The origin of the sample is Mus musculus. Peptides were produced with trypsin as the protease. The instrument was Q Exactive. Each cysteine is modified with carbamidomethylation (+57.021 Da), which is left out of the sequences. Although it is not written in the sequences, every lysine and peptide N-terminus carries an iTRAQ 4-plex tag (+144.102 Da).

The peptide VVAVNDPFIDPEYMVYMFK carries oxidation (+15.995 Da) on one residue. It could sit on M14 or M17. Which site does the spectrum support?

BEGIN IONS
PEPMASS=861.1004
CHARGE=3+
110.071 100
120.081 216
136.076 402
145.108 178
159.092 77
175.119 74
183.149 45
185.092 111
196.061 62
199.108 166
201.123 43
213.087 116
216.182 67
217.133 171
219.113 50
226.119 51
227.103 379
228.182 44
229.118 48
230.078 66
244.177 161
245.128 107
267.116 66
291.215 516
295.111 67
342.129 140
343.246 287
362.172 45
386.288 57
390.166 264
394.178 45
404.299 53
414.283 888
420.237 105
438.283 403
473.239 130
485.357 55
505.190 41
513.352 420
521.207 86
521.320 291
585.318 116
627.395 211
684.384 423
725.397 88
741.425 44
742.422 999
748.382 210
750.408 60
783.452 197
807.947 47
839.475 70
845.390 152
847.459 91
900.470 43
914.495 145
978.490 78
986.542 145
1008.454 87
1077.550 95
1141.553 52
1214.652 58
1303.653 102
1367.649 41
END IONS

It is M17, and not M14, that fits y3 at 585.318 and y4 at 748.382. Site = M17; peptide = VVAVNDPFIDPEYMVYM(+15.99)FK.

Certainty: 0.99
Ion assignments: 120.081 immonium F, 136.076 immonium Y, 145.108 intact tag, 185.092 int(DP-CO), 199.108 int(PE-CO), 201.123 int(ID-CO), 213.087 int(DP), 216.182 a1, 217.133 int(PF-CO), 227.103 int(PE), 229.118 int(ID), 230.078 int(ND), 244.177 b1, 245.128 int(PF), 267.116 int(YM-CO), 291.215 y1, 295.111 int(YM), 342.129 int(DPE), 343.246 b2, 386.288 a3, 390.166 int(PEY), 394.178 int(YMV), 414.283 b3, 438.283 y2, 473.239 int(DPFI), 485.357 a4, 505.190 int(DPEY), 513.352 b4, 521.207 int(PEYM), 521.320 y3-CH4SO, 585.318 y3, 627.395 b5, 684.384 y4-CH4SO, 725.397 b6-NH3, 742.422 b6, 748.382 y4, 783.452 y5-CH4SO, 839.475 b7, 914.495 y6-CH4SO, 978.490 y6, 986.542 b8, 1077.550 y7-CH4SO, 1141.553 y7, 1214.652 b10, 1303.653 y9-CH4SO, 1367.649 y9